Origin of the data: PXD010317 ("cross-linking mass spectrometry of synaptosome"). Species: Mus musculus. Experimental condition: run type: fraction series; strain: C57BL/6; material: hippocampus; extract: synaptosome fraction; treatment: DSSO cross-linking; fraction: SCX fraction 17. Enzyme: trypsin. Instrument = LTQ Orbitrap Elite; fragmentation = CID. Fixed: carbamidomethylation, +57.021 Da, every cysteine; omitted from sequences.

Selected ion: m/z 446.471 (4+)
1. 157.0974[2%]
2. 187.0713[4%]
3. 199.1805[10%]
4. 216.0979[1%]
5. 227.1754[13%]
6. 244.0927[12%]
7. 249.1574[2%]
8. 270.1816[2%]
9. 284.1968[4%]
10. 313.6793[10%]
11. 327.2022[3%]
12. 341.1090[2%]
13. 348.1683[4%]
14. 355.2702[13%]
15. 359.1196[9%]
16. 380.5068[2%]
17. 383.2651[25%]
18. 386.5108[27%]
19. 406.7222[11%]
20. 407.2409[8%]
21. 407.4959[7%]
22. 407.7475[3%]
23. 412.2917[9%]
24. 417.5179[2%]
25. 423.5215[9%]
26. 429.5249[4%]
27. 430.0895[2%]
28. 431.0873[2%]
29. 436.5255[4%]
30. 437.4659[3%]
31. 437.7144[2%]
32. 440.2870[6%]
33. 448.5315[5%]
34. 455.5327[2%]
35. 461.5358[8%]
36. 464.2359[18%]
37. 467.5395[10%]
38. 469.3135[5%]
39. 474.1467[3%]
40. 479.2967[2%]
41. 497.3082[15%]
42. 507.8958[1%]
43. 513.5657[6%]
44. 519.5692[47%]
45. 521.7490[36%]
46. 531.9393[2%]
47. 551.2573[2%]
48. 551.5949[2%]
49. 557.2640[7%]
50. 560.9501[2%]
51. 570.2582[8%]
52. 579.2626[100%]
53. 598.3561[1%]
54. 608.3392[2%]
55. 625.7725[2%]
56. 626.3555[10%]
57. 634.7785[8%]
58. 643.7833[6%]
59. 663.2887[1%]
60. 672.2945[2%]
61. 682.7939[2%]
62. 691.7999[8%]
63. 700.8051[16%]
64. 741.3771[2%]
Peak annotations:
406.72 y7++
464.24 y8++ +D
521.75 y9++ +D
348.17 y9+++
579.26 y10++ +D
386.51 y10+++
643.78 y11++ +E
429.52 y11+++
672.29 y12++ +G
448.53 y12+++
700.81 y13++ +G
467.54 y13+++
519.57 y15+++ +GV
557.26 y16+++ +L
227.18 b2+ +IL
284.20 b3+ +G
383.27 b4+ +V
440.29 b5+ +G
497.31 b6+ +G
626.36 b7+ +E
741.38 b8+ +D
570.26 y10-H2O++
634.78 y11-H2O++
663.29 y12-H2O++
691.80 y13-H2O++
479.30 b6-H2O+
608.34 b7-H2O+
199.18 a2+
355.27 a4+
412.29 a5+
469.31 a6+
598.36 a7+
157.10 GV internal
187.07 GE internal
244.09 GGE internal
270.18 LGV internal
327.20 LGVG internal
359.12 GGED internal
Putative peptide: ILGVGGEDDDGEVHRSK (prob. 0.99)
Formula: C73H119N23O29
Bonds covered: 10 of 16
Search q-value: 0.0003
Species: Mus musculus
Observed mass: 1781.855 Da